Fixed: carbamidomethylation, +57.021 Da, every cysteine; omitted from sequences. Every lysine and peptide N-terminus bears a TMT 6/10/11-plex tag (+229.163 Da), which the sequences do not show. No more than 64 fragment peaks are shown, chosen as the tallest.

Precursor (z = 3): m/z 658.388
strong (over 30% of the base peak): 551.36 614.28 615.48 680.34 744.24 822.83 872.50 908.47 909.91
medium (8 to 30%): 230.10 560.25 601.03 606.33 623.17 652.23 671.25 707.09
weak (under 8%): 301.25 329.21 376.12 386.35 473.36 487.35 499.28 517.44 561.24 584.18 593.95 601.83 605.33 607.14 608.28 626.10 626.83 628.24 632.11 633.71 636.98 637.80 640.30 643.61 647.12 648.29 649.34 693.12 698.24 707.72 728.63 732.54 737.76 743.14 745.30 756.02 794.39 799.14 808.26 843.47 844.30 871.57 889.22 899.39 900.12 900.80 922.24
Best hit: VGLDEEKPSPSK [99%]
PTMs: only the fixed ones
Chemical formula: C79[13C]12H152N17[15N]3O27
Calculated mass: 1972.1449 Da
Explained intensity: 61%
Bond coverage: 9 of 11
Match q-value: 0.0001
Taxon: Mus musculus
Neutral mass: 1972.142 Da
Explained peaks: 376.12 = y1, 560.25 = y3, 647.12 = y4, 744.24 = y5, 551.36 = y6 2+, 680.34 = y8 2+, 737.76 = y9 2+, 822.83 = y11 2+, 329.21 = b1, 499.28 = b3, 614.28 = b4, 743.14 = b5, 872.50 = b6, 615.48 = b7 2+, 707.09 = b9 2+, 671.25 = y8-H2O 2+, 606.33 = b7-H2O 2+, 301.25 = a1, 652.23 = precursor-H2O 3+, 561.24 = y3 isotope, 745.30 = y5 isotope

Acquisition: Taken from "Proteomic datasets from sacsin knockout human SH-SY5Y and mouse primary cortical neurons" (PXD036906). Source species: Mus musculus. Digestion was done with trypsin. MS2 fragmentation method: CID. Fragment tolerance: 0.5 m/z.